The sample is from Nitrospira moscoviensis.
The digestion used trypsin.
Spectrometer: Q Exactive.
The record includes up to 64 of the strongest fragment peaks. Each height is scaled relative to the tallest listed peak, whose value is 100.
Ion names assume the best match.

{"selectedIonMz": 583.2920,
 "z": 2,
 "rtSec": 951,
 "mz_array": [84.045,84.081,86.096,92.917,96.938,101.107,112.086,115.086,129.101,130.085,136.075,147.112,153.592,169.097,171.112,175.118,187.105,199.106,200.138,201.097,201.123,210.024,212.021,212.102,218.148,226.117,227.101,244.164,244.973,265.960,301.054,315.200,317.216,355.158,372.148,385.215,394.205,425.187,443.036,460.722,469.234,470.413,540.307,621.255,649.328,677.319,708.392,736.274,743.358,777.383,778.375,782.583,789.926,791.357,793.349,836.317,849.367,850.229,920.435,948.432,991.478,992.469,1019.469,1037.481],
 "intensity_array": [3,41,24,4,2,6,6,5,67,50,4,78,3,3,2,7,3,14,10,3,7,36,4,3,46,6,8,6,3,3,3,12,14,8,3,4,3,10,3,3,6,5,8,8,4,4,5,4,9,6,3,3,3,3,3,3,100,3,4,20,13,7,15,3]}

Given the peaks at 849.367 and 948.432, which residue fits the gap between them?
Observed difference: 99.065. Matching residue: valine (V). Residue mass: 99.068.

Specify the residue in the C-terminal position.
Lysine, written K.

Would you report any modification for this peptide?
Negative.

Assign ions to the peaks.
147.112 → y1 +K
218.148 → y2 +A
317.216 → y3 +V
469.234 → y8^2
385.215 → b3 +IDR
677.319 → b5 +YE
849.367 → b7 +GD
425.187 → b7^2
948.432 → b8 +V
1019.469 → b9 +A
129.101 → y1-H2O
130.085 → y1-NH3
200.138 → y2-H2O
920.435 → y8-NH3
460.722 → y8-NH3^2
201.123 → a2
649.328 → a5
991.478 → a9
171.112 → internal-VA
84.045 → E-H2O immonium
84.081 → K-NH3 immonium
86.096 → L/I immonium
101.107 → K immonium
112.086 → R-NH3 immonium
136.075 → Y immonium

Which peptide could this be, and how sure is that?
* IDRYEGDVAK, 0.99

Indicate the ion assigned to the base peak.
What appears at m/z 849.367 is b7, namely the first 7 residues (IDRYEGD), charge 1+.

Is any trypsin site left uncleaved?
The enzyme failed to cut after R3, giving a count of 1.